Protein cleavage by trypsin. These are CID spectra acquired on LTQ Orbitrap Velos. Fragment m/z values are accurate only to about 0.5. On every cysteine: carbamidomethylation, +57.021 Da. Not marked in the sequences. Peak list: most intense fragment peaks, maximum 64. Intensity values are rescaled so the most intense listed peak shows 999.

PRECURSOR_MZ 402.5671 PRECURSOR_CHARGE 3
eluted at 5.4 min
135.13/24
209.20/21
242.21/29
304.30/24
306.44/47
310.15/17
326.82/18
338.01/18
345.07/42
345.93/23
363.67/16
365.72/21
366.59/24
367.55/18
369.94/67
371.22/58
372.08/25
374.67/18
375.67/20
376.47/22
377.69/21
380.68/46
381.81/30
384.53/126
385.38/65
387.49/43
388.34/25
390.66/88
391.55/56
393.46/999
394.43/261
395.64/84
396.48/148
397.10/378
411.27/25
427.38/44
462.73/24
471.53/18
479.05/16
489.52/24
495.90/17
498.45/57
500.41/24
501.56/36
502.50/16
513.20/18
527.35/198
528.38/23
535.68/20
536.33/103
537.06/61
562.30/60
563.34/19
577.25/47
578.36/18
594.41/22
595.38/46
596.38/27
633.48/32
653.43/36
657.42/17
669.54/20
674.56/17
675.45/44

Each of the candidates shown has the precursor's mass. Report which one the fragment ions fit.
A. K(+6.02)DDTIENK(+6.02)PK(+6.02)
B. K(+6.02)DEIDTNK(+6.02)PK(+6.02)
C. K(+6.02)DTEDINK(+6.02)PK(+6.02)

The answer is K(+6.02)DTEDINK(+6.02)PK(+6.02), option C. The matched b and y ions number 7 for A, 7 for B and 9 for C.

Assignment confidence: almost certain
Assigned peaks: 384.53 -> y3, 498.45 -> y4, 306.44 -> y5++, 536.33 -> y9++, 595.38 -> b5, 527.35 -> b9++ or y9-H2O++